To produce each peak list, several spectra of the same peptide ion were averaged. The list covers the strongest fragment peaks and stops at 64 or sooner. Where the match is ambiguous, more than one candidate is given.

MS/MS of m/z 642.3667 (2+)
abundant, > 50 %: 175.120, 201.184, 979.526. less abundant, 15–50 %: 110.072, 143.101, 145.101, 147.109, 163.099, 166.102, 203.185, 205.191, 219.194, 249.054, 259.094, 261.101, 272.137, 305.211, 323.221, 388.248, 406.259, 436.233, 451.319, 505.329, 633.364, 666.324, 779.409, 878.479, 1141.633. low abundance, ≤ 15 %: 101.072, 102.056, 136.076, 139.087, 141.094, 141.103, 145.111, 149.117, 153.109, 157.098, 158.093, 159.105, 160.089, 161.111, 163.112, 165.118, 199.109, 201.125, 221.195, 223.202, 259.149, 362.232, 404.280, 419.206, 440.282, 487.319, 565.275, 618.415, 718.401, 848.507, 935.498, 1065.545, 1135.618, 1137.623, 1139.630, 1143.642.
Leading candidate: [iTRAQ8plex]-TVLTEFNR
Match confidence: 0.99
Elemental formula: C50[13C]7H94N15[15N]O17
Intensity explained: 27%
Bond coverage: 6 of 7
Taxon: Escherichia coli
Matched peaks:
| m/z | ion |
|---|---|
| 175.120 | y1 |
| 878.479 | y7 |
| 779.409 | y6 |
| 436.233 | y3 |
| 406.259 | b1 |
| 633.364 | parent-18(2+) |
| 505.329 | b2 |
| 666.324 | y5 |
| 305.211 | intact tag |
| 272.137 | y2-17 |
| 158.093 | y1-17 |
| 618.415 | b3 |
| 102.056 | Imm-E |
| 848.507 | b5 |
| 419.206 | y3-17 |
| 487.319 | b2-18 |
| 565.275 | y4 |

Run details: Sample: Escherichia coli. The method of fragmentation was HCD.